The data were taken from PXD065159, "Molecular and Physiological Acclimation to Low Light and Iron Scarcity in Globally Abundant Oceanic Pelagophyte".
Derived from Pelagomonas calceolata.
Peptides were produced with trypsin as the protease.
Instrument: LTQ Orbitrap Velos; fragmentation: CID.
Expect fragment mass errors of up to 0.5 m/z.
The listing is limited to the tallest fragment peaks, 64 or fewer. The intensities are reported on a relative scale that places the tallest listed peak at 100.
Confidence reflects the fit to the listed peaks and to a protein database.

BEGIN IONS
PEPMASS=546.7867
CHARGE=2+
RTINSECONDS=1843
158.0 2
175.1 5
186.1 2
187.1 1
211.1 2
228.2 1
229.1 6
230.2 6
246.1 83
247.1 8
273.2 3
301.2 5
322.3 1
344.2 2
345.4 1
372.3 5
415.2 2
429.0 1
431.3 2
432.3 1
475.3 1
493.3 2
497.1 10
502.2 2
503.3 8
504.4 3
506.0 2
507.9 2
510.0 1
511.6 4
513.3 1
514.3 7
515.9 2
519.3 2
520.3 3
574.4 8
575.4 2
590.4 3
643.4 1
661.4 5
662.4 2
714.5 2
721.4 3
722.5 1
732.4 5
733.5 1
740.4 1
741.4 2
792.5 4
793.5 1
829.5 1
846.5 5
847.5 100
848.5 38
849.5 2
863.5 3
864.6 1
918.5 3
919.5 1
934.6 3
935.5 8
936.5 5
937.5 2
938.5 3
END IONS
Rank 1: (tmt)-AAMASADAR
Confidence: almost certain
Modifications: a TMT 6/10/11-plex tag on the N-terminus
Molecular formula: C41[13C]4H78N13[15N]O15S
Calculated mass: 1091.5596 Da
Matched intensity: 72%
Cleavages seen: 8 of 8
Protein match: Enoyl reductase (ER) domain-containing protein (PECAL_3P28260, A0A8J2SKV6)
Location: 211-219
Taxon: Pelagomonas calceolata
Observed mass: 1091.559 Da
Order not shown by the fragments: none
Interpreted peaks:
ion	m/z
y1	175.1
y2	246.1
y6	590.4
y7	721.4
y8	792.5
b1	301.2
b2	372.3
b3	503.3
b4	574.4
b5	661.4
b6	732.4
b7	847.5
b8	918.5
y2-NH3	229.1
a1	273.2
b3 isotope	504.4
b4 isotope	575.4
b5 isotope	662.4
y7 isotope	722.5
b6 isotope	733.5
y8 isotope	793.5
b7 isotope	848.5
b8 isotope	919.5